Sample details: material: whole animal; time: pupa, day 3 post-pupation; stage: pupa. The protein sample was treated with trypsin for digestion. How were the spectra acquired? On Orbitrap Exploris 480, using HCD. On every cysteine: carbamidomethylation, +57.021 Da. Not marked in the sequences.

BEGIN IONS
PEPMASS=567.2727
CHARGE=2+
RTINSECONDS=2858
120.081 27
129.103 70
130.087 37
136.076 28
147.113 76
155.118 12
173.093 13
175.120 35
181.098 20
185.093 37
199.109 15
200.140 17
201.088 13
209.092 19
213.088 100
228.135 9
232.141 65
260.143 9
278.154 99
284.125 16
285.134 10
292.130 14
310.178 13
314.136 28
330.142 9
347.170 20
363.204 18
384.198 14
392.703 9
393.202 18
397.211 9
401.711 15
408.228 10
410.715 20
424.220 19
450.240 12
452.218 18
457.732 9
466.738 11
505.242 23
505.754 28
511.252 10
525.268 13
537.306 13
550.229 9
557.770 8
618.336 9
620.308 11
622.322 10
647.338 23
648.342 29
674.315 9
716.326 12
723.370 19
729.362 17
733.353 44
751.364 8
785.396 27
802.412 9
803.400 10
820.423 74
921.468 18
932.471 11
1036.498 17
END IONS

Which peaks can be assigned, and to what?
213.088 [b2], 147.113 [y1], 820.423 [y7], 129.103 [y1-H2O], 130.087 [y1-NH3], 185.093 [a2], 648.342 [y5-H2O], 136.076 [Imm-Y], 314.136 [b3], 410.715 [y7++], 424.220 [y3], 723.370 [y6], 921.468 [y8], 1036.498 [y9], 284.125 [internal PGE], 401.711 [y7-H2O++], 537.306 [y4], 310.178 [y2], 511.252 [internal PGEIN], 803.400 [y7-NH3], 397.211 [internal PGEI], 802.412 [y7-H2O], 674.315 [internal PGEINY]

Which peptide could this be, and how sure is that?
PDTPGEINYK
P(correct): 0.90

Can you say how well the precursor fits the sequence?
The m/z calculates to 567.2773, so the error is -8.1 ppm.

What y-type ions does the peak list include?
y1, y2, y3, y4, y6, y7, y8 and y9.

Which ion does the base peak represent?
m/z 213.088 is due to b2, that is, the first 2 residues (PD), charge 1+.

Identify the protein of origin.
Putative hydroxypyruvate isomerase (733011, Q1HPN3), residues 212 to 221; number of other genes with the same peptide: 1.